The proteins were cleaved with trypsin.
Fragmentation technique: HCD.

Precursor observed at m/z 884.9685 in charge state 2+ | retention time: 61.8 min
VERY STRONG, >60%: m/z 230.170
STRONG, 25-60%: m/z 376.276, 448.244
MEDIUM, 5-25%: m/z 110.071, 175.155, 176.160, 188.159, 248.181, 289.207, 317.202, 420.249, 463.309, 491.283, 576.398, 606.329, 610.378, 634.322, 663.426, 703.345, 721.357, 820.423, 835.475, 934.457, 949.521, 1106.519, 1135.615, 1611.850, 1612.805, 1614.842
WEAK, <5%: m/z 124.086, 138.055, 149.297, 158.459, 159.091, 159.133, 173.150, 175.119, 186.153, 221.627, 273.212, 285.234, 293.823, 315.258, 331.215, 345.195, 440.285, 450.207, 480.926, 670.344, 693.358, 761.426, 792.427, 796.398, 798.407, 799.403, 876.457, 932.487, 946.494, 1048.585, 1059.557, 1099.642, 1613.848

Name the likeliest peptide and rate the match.
[TMT6plex]-SMWSVNGDSISK[TMT6plex] (0.99)

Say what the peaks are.
159.091 (imm(W)), 230.170 (intact tag), 289.207 (a1), 317.202 (b1), 376.276 (y1), 420.249 (a2), 448.244 (b2), 463.309 (y2), 576.398 (y3), 606.329 (a3), 634.322 (b3), 663.426 (y4), 693.358 (a4), 703.345 (b4-18), 721.357 (b4), 761.426 (y5-17), 792.427 (a5), 820.423 (b5), 835.475 (y6), 876.457 (parent-17(2+)), 932.487 (y7-17), 949.521 (y7), 1048.585 (y8), 1106.519 (b8), 1135.615 (y9)

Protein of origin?
Synaptojanin-1 (SYNJ1, O43426, Homo sapiens), residues 427 to 438; number of other genes with the same peptide: 1.

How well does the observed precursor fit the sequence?
m/z calculated: 884.9688. Resulting error: -0.4 ppm.